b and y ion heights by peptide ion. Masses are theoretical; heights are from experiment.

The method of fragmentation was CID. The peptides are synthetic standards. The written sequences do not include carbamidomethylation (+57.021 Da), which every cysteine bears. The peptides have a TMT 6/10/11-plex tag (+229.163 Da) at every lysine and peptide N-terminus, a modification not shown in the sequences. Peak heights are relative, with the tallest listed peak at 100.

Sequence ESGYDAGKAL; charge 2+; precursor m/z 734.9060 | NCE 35
359.213 14 b1
446.245 7 b2
503.266 6 b3
560.397 4 y3
617.418 11 y4
633.840 60 b8++
666.330 9 b4
669.359 63 b9++
688.456 95 y5
781.357 100 b5
803.482 10 y6
852.394 7 b6
909.415 3 b7
966.546 4 y7
1023.567 9 y8
1110.599 21 y9

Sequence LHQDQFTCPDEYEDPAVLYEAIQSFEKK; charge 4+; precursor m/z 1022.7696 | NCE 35
343.254 4 b1
362.203 6 b4++
376.276 8 y1
426.232 10 b5++
480.313 2 b2
499.766 10 b6++
505.326 4 y4++
548.842 4 y5++
550.290 4 b7++
608.372 4 b3
612.871 6 y6++
630.306 13 b8++
662.055 2 y13+++
669.413 8 y7++
678.832 4 b9++
704.932 8 y8++
723.399 12 b4
732.749 4 y15+++
733.534 4 y2
736.346 21 b10++
769.453 13 y9++
775.763 4 y16+++
800.867 35 b11++
830.117 6 y17+++
850.985 15 y10++
851.457 27 b5
862.576 4 y3
873.132 4 y18+++
882.398 29 b12++
907.527 25 y11++
911.474 4 y19+++
943.825 63 y20+++
946.920 23 b13++
992.580 25 y13++
997.168 40 y21+++
998.526 31 b6
1004.433 73 b14++
1009.645 8 y4
1041.106 42 y14++
1052.960 8 b15++
1079.874 19 y23+++
1088.478 12 b16++
1096.677 6 y5
1098.620 40 y15++
1099.573 23 b7
1122.560 4 y24+++
1138.012 19 b17++
1160.902 4 y25+++
1163.141 56 y16++
1194.554 12 b18++
1203.588 10 y26+++
1224.735 4 y6
1238.268 4 b27+++
1244.672 42 y17++
1249.275 6 y27+++
1259.604 21 b8
1276.086 8 b19++
1309.194 10 y18++
1337.819 4 y7
1340.607 6 b20++
1356.657 4 b9
1366.707 8 y19++
1376.126 4 b21++
1408.856 6 y8
1415.234 100 y20++
1432.668 4 b22++
1471.684 4 b10
1495.249 4 y21++
1496.697 10 b23++
1545.773 8 y22++
1619.307 2 y23++

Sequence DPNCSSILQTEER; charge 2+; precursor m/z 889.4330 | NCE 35
304.162 11 y2
345.197 53 b1
433.204 1 y3
442.250 2 b2
444.743 3 y7++
488.259 1 y8++
531.775 4 y9++
534.252 7 y4
556.293 4 b3
662.310 9 y5
668.812 2 y11++
716.323 11 b4
717.338 16 y12++
775.394 17 y6
803.356 15 b5
975.511 12 y8
1003.472 16 b7
1062.543 10 y9
1116.556 24 b8
1222.573 9 y10
1244.614 15 b9
1336.616 4 y11
1345.662 5 b10
1433.669 100 y12
1474.704 11 b11
1603.747 10 b12

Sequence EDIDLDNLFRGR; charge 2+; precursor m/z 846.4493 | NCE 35
359.213 8 b1
381.722 8 y6++
388.242 1 y3
474.240 43 b2
495.778 7 y8++
535.310 2 y4
553.291 1 y9++
587.324 7 b3
609.833 23 y10++
648.394 12 y5
667.347 11 y11++
702.351 100 b4
730.883 35 b10++
759.393 28 b11++
762.437 74 y6
815.435 24 b5
877.464 2 y7
930.462 98 b6
990.548 44 y8
1044.505 6 b7
1105.575 5 y9
1157.589 4 b8
1218.659 19 y10
1304.657 2 b9
1333.686 5 y11
1460.758 6 b10
1517.780 5 b11